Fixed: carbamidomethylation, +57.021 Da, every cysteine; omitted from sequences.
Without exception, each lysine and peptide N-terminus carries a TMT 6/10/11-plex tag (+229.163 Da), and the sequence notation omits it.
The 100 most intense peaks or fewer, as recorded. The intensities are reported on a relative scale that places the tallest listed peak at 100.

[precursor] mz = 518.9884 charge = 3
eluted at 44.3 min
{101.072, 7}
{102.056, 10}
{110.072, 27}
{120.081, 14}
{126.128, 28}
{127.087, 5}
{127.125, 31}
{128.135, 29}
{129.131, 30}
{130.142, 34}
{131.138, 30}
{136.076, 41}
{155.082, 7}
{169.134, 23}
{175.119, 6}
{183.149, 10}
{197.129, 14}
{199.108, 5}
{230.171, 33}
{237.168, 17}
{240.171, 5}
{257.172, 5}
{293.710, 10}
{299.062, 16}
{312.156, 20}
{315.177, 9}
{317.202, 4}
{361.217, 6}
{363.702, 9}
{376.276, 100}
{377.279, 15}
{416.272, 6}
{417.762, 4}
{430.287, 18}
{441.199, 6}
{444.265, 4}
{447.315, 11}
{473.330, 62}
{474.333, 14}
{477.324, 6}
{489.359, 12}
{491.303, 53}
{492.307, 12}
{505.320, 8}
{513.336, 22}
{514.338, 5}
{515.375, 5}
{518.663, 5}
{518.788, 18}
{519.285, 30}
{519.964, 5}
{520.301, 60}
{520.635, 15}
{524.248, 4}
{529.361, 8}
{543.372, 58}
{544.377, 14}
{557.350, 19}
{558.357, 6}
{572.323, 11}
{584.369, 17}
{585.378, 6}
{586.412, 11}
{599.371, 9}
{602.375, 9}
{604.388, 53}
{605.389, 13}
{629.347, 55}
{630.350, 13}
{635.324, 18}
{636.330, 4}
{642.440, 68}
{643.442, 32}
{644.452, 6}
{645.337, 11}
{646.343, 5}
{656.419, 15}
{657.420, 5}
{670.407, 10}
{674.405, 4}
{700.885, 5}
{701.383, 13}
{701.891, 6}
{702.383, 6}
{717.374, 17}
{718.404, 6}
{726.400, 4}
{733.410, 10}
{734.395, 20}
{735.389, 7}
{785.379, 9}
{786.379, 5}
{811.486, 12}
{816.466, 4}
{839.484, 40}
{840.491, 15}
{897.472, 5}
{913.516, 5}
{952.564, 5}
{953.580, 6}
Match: SLLVPVDEPK (99%)
Modifications: only the fixed ones
Formula: C66[13C]8H125N13[15N]2O20
Precursor error: -0.0 ppm
Matched intensity: 41%
Ions assigned: y1 +K at 376.276 | y2 +P at 473.330 | y2^2 at 237.168 | y3 +E at 602.375 | y5 +VD at 816.466 | y6 +P at 913.516 | b1 +S at 317.202 | b2 +L at 430.287 | b3 +L at 543.372 | b4 +V at 642.440 | b7 +PVD at 953.580 | a3 at 515.375 | int(PVD) at 312.156 | int(PVDE) at 441.199 | Imm-E at 102.056 | tag ion at 230.171 | tag reporter at 126.128 | tag reporter at 127.125 | tag reporter at 128.135 | tag reporter at 129.131 | tag reporter at 130.142 | tag reporter at 131.138 | y1 M+1 at 377.279 | y2 M+1 at 474.333 | b3 M+1 at 544.377 | b4 M+1 at 643.442

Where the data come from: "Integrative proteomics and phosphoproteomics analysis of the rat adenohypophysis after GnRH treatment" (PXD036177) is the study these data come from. The sample was obtained from Rattus norvegicus. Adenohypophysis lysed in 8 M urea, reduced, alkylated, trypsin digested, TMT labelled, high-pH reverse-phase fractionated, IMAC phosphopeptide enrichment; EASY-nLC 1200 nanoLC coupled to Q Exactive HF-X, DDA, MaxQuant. Recorded for this sample: material: adenohypophysis; multiplexed conditions: negative control and GnRH (gonadorelin) treated. Proteolysis was carried out with trypsin. How were the ions fragmented? By HCD.